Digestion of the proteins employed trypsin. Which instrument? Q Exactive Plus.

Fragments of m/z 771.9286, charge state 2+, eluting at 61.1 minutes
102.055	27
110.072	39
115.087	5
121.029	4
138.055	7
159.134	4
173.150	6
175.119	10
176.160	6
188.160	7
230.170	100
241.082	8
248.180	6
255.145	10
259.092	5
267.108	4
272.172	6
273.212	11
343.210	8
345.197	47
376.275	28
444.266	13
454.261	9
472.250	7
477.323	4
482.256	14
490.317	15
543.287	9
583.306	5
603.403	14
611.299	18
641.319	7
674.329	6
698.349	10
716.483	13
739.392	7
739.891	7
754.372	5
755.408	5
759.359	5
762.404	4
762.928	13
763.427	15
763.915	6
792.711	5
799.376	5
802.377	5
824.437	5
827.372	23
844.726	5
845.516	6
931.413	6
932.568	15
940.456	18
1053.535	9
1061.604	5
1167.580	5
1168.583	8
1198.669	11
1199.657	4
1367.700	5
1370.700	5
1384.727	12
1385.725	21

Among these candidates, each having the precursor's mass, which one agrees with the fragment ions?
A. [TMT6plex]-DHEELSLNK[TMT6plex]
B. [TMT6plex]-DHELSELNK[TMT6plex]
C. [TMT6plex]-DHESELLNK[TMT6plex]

The answer is C, [TMT6plex]-DHESELLNK[TMT6plex].

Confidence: 99%
Fragment ions:
cleaved tag 230.170
b1 345.197
H immonium 110.072
y1 376.275
E immonium 102.055
b5 827.372
b6 940.456
b3 611.299
parent-H2O 2+ isotope 763.427
y2 490.317
y6 932.568
b2 482.256
y3 603.403
parent-H2O 2+ 762.928
y4 716.483
y8 1198.669
b7 1053.535
a2 454.261
a5 799.376
a3 583.306
b8 1167.580
y7 1061.604
int HE 267.108